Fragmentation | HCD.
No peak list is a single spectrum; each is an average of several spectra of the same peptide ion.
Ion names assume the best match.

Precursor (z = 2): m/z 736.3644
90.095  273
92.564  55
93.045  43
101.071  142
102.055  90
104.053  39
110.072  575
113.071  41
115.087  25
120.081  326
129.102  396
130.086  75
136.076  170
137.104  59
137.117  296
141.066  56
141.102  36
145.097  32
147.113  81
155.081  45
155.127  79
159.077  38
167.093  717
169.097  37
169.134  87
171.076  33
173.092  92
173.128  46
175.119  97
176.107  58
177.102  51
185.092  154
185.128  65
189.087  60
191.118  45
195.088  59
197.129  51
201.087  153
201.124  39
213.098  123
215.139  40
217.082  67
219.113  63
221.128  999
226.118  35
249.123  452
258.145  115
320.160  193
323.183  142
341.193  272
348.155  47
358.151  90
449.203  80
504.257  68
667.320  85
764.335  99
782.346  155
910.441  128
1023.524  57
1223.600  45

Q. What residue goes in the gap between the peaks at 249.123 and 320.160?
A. Subtraction gives 71.037, which matches the residue mass of alanine (A) (71.037).

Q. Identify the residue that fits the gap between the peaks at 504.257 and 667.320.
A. gap=163.063; residue=tyrosine (Y); residue mass=163.063

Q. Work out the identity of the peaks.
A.
  341.193 y3 +HKG
  504.257 y4 +Y
  667.320 y5 +Y
  782.346 y6 +D
  910.441 y7 +K
  1023.524 y8 +I
  1223.600 y10 +AE
  249.123 b2 +TF
  320.160 b3 +A
  449.203 b4 +E
  323.183 y3-H2O
  764.335 y6-H2O
  221.128 a2
  173.092 int. AE-CO
  191.118 int. FA-CO
  201.087 int. AE
  219.113 int. FA
  348.155 int. FAE
  102.055 imm E
  110.072 imm H
  120.081 imm F
  136.076 imm Y

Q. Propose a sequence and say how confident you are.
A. TFAEIKDYYHKG (confidence 0.98)

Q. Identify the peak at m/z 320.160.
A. m/z 320.160: b3, the first 3 residues (TFA), charge 1+.

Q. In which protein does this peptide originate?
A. Metal-binding protein ZinT (zinT, P76344), residues 89 to 100.

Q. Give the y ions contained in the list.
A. y3, y4, y5, y6, y7, y8 and y10.

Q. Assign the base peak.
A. Assignment for m/z 221.128: a2, i.e. the first 2 residues (TF), charge 1+, minus CO.